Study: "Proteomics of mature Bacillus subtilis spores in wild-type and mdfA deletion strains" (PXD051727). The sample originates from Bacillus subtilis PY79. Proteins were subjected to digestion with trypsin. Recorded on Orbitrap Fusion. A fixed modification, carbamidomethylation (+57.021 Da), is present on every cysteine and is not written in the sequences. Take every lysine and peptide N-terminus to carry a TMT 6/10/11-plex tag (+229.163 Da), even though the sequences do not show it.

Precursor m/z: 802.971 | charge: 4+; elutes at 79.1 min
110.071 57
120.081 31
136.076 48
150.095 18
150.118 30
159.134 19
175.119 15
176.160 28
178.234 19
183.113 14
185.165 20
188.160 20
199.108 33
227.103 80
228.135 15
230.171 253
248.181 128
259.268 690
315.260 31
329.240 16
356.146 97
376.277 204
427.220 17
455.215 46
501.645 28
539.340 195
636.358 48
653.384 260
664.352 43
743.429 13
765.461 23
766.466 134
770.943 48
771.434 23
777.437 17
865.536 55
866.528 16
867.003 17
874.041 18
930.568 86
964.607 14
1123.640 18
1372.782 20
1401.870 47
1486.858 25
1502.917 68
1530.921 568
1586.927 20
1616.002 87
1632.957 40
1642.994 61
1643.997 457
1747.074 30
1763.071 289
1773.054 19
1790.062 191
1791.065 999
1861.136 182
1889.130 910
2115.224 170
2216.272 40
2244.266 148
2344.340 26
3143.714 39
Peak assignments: 376.277 [y1 +K]; 539.340 [y2 +Y]; 653.384 [y3 +N]; 766.466 [y4 +I]; 865.536 [y5 +V]; 964.607 [y6 +V]; 329.240 [b1 +V]; 930.568 [b4 +EKD]; 1401.870 [b6 +KN]; 1530.921 [b7 +E]; 1643.997 [b8 +I]; 1791.065 [b9 +F]; 2344.340 [b14]; 636.358 [y3-NH3]; 1773.054 [b9-H2O]; 1502.917 [a7]; 1616.002 [a8]; 1763.071 [a9]; 199.108 [PE-CO internal]; 227.103 [PE internal]; 228.135 [IN internal]; 356.146 [PEE internal]; 455.215 [VPEE internal]; 120.081 [immonium F]; 136.076 [immonium Y]; 230.171 [tag ion]
Putative IDs:
  VEKDKNEIFVPEEVVINYK, 99%
Molecular formula: C137[13C]16H246N28[15N]4O41
Backbone bonds with an ion: 12 of 18
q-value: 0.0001
Organism: Bacillus subtilis
Order taken from the database: E2-D4, K5-N6, V10-E13